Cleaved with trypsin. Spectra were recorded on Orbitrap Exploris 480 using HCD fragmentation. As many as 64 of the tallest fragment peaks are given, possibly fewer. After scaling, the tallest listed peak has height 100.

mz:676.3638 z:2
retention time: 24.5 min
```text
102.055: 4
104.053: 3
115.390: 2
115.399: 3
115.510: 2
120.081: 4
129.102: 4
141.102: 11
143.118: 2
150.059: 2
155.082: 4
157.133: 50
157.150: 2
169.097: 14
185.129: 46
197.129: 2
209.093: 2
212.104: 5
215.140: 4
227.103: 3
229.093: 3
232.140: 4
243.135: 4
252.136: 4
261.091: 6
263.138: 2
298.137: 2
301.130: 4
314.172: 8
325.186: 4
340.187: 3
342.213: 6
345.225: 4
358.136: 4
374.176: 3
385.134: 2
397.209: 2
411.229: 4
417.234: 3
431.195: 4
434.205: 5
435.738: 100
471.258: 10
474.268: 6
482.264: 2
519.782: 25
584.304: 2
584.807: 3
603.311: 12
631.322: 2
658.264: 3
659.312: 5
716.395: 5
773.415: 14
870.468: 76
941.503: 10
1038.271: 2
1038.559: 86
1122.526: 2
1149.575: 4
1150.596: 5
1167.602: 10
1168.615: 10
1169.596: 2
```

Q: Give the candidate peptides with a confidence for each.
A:
1. AIEPAPGLEELGR, confident

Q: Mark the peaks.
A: 102.06 [imm E], 141.10 [int PA-CO], 155.08 [int PG], 157.13 [a(2)], 169.10 [int PA], 185.13 [b(2)], 209.09 [int EP-H2O], 215.14 [int IE-CO], 227.10 [int EP], 232.14 [y(2)], 243.14 [int IE], 314.17 [b(3)], 340.19 [int IEP], 345.23 [y(3)], 397.21 [int PGLE], 435.74 [y(8)^2], 471.26 [y(9)^2], 474.27 [y(4)], 482.26 [b(5)], 519.78 [y(10)^2], 584.30 [y(11)^2], 603.31 [y(5)], 716.40 [y(6)], 773.42 [y(7)], 870.47 [y(8)], 941.50 [y(9)], 1038.56 [y(10)], 1167.60 [y(11)], 1168.62 [y(11)+i]

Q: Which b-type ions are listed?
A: b2, b3 and b5.